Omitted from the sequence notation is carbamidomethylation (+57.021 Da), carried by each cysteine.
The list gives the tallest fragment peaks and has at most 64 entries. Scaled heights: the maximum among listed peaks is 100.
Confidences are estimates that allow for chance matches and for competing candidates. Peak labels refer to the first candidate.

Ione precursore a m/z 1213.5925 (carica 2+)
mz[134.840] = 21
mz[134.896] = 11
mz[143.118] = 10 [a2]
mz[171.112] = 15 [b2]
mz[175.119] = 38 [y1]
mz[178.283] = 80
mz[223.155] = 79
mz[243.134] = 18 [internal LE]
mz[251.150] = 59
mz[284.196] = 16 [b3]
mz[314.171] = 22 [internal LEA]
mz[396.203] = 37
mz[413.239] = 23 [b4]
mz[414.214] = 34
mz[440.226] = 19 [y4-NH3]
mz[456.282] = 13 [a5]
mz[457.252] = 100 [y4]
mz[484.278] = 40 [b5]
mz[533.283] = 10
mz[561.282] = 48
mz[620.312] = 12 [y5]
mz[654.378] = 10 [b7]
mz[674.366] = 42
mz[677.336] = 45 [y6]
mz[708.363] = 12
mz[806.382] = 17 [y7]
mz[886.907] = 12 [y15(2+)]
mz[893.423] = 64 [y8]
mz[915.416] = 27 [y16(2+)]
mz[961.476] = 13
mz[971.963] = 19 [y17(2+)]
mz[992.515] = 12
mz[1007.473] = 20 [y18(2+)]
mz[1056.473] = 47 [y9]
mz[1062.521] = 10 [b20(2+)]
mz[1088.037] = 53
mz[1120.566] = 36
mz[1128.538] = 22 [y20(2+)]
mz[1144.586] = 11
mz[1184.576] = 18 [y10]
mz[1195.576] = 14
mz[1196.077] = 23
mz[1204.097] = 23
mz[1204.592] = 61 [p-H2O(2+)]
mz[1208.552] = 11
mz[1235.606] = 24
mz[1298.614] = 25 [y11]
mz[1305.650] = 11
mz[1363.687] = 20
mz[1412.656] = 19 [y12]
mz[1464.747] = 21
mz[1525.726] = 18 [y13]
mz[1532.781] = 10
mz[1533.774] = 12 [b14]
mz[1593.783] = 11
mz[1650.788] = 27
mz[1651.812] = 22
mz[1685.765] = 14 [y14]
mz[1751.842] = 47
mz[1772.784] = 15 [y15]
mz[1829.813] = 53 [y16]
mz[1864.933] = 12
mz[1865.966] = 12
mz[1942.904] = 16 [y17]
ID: AVLEALGSCLNNKYSEGYPGQR (prob. 99%)
Modifications: only the fixed ones | Calculated mass: 2425.1696 Da | Precursor mass error: +0.3 ppm | Backbone bonds with an ion: 19 of 21 | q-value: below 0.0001 | Protein: Serine hydroxymethyltransferase, cytosolic (Shmt1, P50431) | Location: 54-75 | Stretches of unproven order: A1-V2, P19-G20
Likely co-fragmented peptide: HIYFITGETKDQVANSAFVER (2+), giving b2 251.15, b3 414.21, b4 561.28, b5 674.37, y6 708.36, b8 961.48, y9 992.52, y10 1120.57, y11 1235.61, b11 1305.65, y12 1363.69, y13 1464.75, b13 1532.78, y14 1593.78, y17 1864.93

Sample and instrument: Derived from Mus musculus. The study asks how the NMD endonuclease SMG6 acts in male germ cells and whether it links to the chromatoid body and the piRNA pathway. Testis lysates from adult mice were immunoprecipitated with anti-SMG6, anti-SMG7 or rabbit IgG control, and the bound proteins were identified by mass spectrometry. Conditions of this sample: material: chromatoid body from testis; genotype: control (Smg6 floxed, Ngn3-Cre negative); extract: DDX4 immunoprecipitation (chromatoid body isolation). Digestion was done with trypsin. Spectra from LTQ Orbitrap Elite, fragmentation method HCD.